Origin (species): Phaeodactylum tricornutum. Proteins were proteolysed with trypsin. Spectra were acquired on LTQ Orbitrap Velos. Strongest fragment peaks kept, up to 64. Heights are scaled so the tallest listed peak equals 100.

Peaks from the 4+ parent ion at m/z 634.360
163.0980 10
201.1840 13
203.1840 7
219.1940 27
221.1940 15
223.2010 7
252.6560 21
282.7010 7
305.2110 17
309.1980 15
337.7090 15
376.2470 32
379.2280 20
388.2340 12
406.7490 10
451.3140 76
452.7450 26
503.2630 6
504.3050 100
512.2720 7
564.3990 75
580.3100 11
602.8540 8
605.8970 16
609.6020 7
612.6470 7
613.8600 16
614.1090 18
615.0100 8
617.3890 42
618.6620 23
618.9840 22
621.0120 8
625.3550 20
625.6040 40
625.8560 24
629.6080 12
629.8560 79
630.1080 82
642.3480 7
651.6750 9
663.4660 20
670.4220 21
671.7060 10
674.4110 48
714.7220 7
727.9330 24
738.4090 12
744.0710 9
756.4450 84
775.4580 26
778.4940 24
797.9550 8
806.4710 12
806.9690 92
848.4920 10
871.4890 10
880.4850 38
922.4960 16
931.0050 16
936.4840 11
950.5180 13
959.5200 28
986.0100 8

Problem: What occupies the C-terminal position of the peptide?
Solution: K (lysine).

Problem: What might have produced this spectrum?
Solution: (+304.21)-AQLGTM(+15.99)TGDEK(+304.21)DVLK(+304.21) (firm)

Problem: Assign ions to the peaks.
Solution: 282.70 = y2++, 305.21 = intact tag, 376.25 = b1, 451.31 = y1, 504.31 = b2, 564.40 = y2, 605.90 = y5++, 617.39 = b3, 621.01 = y11+++, 629.86 = precursor-H2O++++, 630.11 = precursor-NH3++++, 663.47 = y3, 670.42 = y6++, 674.41 = b4, 727.93 = y7++, 756.45 = y8++, 775.46 = b5, 778.49 = y4, 797.96 = y9-H2O++, 806.97 = y9++, 871.49 = y10-H2O++, 880.49 = y10++, 922.50 = b6, 931.01 = y11++, 936.48 = b12++, 950.52 = y12-H2O++, 959.52 = y12++, 986.01 = b13++

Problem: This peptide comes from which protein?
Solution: EH domain-containing protein (PTTT1_LOCUS121, A0A8J9RY42), residues 499 to 513.

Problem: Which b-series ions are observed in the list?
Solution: b1, b2, b3, b4, b5, b6, b12 and b13.